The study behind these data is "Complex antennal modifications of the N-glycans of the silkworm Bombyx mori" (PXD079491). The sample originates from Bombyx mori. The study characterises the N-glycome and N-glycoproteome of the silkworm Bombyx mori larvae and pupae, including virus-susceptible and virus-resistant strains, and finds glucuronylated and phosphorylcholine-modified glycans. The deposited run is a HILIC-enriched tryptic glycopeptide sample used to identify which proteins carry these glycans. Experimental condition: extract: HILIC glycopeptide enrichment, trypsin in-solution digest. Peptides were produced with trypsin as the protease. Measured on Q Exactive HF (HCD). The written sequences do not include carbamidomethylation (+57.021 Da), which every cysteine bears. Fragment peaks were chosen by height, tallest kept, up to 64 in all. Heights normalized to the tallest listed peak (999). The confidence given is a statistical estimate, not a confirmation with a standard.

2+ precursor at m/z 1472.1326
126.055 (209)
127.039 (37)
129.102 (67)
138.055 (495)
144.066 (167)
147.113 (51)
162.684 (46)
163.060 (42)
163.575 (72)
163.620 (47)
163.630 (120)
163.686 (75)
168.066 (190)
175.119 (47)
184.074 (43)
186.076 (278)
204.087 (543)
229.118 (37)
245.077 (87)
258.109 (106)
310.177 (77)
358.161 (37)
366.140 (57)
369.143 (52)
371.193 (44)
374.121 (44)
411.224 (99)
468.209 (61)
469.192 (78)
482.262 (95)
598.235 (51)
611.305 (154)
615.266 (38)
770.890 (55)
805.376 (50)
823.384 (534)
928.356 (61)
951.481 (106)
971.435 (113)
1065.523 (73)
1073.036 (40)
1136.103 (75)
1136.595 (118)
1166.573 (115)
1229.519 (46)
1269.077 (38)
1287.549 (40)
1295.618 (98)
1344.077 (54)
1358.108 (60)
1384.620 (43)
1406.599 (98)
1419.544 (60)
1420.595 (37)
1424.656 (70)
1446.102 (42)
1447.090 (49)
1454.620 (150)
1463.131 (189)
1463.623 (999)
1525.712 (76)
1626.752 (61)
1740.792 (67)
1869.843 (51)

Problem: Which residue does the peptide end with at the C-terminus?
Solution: Lysine [K].

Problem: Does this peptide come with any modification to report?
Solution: Nope.

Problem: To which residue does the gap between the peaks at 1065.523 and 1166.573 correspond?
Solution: The gap is 101.050, which matches threonine (T), residue mass 101.048.

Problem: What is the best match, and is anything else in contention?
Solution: QEIDEENSEENTTEETNKPDEATYK
P(correct): 99%

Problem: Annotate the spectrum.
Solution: 129.102 y1-H2O, 147.113 y1, 229.118 internal ID, 245.077 internal DE, 258.109 b2, 310.177 y2, 358.161 internal EID, 371.193 b3, 374.121 internal DEE, 411.224 y3, 468.209 b4-H2O, 469.192 b4-NH3, 482.262 y4, 598.235 b5-NH3, 611.305 y5, 615.266 b5, 805.376 y7-H2O, 823.384 y7, 928.356 b8-NH3, 951.481 y8, 1065.523 y9, 1166.573 y10, 1229.519 y21++, 1295.618 y11, 1424.656 y12, 1463.131 precursor-H2O++, 1463.623 precursor-NH3++, 1525.712 y13, 1626.752 y14, 1740.792 y15, 1869.843 y16